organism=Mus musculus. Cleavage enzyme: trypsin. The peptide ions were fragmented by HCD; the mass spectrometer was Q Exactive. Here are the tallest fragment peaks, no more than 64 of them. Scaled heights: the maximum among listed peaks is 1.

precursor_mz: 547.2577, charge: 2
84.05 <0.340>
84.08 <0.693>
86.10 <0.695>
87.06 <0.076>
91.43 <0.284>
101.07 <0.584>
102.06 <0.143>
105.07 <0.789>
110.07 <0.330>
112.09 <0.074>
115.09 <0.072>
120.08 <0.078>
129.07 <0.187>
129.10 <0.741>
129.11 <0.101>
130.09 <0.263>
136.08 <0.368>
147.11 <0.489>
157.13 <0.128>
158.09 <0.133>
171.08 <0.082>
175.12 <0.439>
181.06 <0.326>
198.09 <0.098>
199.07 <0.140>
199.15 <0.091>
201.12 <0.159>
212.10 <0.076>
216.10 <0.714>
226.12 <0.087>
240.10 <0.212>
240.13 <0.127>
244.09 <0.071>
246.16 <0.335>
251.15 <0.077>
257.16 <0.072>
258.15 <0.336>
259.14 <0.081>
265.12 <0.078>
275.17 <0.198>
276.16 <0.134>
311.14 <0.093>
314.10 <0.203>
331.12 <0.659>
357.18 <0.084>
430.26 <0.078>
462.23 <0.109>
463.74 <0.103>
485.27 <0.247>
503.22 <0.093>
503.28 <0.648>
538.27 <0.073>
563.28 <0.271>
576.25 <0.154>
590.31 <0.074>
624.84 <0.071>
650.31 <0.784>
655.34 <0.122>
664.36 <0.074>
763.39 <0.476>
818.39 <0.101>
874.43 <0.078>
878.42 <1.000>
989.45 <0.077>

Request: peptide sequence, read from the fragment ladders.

Precursor (2+) at m/z 547.2577: neutral mass 1092.501 Da.

The y ladder begins at 19.018 (water plus a proton) and is read from the C-terminus:
y1 175.12: +156.10 = R
y2 246.16: +71.04 = A
y4 462.23: +216.07 = a gap that fits D + T, or E + S (order open)
y5 563.28: +101.05 = T
y6 650.31: +87.03 = S
y7 763.39: +113.08 = L/I
y8 878.42: +115.03 = D
MH+ - last y ion: 215.09 = a gap that fits N + T, or Q + S (order open)

From a start of one proton (1.007), the b ions read from the N-terminal end:
b2 216.10: +215.09 = a gap that fits N + T, or Q + S (order open)
b3 331.12: +115.02 = D

Partial sequence: <gap 215.09>DLST<gap 216.07>AR. Each L may be isoleucine.

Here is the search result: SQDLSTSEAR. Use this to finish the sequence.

The gap of 215.09 is SQ, calculated 215.091.
The gap of 216.07 is SE, calculated 216.075.
Calculated mass 1092.505 Da; observed 1092.501 Da.

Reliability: 99%
Fragment annotation: y1 (175.12), y2 (246.16), y4 (462.23), y5 (563.28), y6 (650.31), y7 (763.39), y8 (878.42), b2 (216.10), b3 (331.12), y1-NH3 (158.09), y9-NH3 (989.45), b2-H2O (198.09), b2-NH3 (199.07), b3-NH3 (314.10), QDL internal (357.18), immonium E-H2O (84.05), immonium L/I (86.10), immonium Q (101.07), immonium E (102.06), immonium R-NH3 (112.09), immonium R (129.11)